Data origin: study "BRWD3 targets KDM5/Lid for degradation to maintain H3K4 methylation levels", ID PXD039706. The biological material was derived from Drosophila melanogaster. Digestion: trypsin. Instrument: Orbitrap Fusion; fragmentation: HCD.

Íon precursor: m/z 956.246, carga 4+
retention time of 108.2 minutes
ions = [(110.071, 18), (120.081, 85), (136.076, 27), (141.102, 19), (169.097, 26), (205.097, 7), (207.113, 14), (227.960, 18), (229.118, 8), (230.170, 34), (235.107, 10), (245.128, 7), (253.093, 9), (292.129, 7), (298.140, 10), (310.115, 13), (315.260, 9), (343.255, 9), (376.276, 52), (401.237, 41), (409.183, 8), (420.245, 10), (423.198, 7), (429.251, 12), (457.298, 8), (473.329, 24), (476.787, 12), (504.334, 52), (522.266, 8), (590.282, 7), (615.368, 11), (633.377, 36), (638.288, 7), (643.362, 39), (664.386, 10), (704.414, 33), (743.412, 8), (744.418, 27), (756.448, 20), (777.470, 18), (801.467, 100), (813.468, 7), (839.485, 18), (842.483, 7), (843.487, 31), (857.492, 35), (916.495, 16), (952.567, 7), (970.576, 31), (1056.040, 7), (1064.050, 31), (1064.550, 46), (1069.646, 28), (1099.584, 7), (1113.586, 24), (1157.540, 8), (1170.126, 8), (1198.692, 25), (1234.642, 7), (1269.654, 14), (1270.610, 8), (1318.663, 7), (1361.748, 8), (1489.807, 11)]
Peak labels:
m/z 376.276: y1
m/z 504.334: y2
m/z 633.377: y3
m/z 704.414: y4
m/z 801.467: y5
m/z 401.237: y5++
m/z 916.495: y6
m/z 343.255: b1
m/z 457.298: b2
m/z 643.362: b4
m/z 756.448: b5
m/z 857.492: b6
m/z 970.576: b7
m/z 1069.646: b8
m/z 1198.692: b9
m/z 1361.748: b10
m/z 1489.807: b11
m/z 1064.050: b17++
m/z 1113.586: b18++
m/z 1170.126: b19++
m/z 1234.642: b20++
m/z 615.368: y3-H2O
m/z 839.485: b6-H2O
m/z 952.567: b7-H2O
m/z 1269.654: b21-NH3++
m/z 315.260: a1
m/z 141.102: internal PA-CO
m/z 169.097: internal PA
m/z 205.097: internal FG
m/z 207.113: internal SF-CO
m/z 229.118: internal DL
m/z 235.107: internal SF
m/z 253.093: internal HD
m/z 292.129: internal YQ
m/z 298.140: internal PAE
m/z 310.115: internal GHD
m/z 409.183: internal GHDV
m/z 423.198: internal LGHD
m/z 110.071: imm H
m/z 120.081: imm F
m/z 136.076: imm Y
m/z 230.170: intact tag
m/z 1064.550: b17++ 13C
Plausible peptides:
  (+229.16)-INADLTLVEYQSQLGHDVLESFGFDPAEQK(+229.16): almost certain, 99%
Calculated mass: 3820.9565 Da
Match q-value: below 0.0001
From protein: Nuclear pore complex protein Nup133 (Nup133, Q9VCW3)
Species: Drosophila melanogaster
Neutral mass: 3820.955 Da